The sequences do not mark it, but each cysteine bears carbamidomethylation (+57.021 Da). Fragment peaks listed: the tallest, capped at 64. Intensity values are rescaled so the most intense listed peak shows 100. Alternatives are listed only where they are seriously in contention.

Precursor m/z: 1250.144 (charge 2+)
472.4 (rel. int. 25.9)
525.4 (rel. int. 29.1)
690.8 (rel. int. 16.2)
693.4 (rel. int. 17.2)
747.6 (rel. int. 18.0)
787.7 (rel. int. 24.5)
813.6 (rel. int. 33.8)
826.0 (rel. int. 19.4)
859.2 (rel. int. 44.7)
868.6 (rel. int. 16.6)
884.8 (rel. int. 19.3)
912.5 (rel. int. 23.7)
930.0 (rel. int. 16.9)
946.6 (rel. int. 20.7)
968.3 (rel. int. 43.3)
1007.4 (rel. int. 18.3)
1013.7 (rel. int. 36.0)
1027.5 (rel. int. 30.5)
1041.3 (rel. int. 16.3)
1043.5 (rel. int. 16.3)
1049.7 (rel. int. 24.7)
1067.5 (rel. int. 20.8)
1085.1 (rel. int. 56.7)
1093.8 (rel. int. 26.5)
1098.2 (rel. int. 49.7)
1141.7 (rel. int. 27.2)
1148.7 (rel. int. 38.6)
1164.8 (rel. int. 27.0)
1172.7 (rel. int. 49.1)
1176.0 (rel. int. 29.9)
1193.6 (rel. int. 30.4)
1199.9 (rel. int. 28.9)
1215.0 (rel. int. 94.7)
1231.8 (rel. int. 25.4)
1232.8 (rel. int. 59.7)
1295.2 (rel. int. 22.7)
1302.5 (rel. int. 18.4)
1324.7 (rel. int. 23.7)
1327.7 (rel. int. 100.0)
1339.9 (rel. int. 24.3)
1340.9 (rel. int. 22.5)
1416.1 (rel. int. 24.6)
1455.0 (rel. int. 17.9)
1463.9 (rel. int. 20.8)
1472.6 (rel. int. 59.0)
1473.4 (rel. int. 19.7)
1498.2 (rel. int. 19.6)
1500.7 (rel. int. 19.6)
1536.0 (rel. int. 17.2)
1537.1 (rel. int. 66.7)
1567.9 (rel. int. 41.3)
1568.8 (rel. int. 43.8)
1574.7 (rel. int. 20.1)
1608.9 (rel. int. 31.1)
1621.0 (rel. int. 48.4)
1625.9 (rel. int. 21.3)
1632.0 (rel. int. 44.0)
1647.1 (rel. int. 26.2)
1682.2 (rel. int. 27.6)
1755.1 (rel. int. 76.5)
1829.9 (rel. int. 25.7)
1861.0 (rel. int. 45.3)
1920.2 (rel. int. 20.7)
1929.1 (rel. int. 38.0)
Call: DCGDLALWAGLSVGAETIVVPEVK
Estimated probability: 90%
Also possible: none
Modified residues: only the fixed ones; Molecular formula: C111H179N27O36S; Intensity explained: 22%; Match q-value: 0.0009; Source protein: ATP-dependent 6-phosphofructokinase (pfkA, A6QHN3); Position in protein: 174-197; Precursor neutral mass: 2498.273 Da; Stretches of unproven order: D1-L7, G10-L11, S12-V13, G14-A15, T17-I18, P21-K24
Identified fragments: 1327.7 y_13 | 1755.1 y_17 | 1172.7 b_11 | 1568.8 y_16 | 1929.1 b_19 | 1013.7 y_9 | 1141.7 y_11 | 472.4 y_4 | 1829.9 b_18 | 1498.2 y_15 | 884.8 y_8

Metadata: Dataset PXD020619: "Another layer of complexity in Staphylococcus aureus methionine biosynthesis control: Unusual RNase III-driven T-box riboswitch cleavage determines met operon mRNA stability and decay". Organism of origin: Staphylococcus aureus subsp. aureus str. Newman. The sample: strain: Newman; material: cells; medium: chemically defined medium without methionine; treatment: methionine addition after methionine deprivation; dose: 10 mM methionine. Digested with trypsin. Low-resolution MS/MS; allow 0.5 m/z on fragment masses.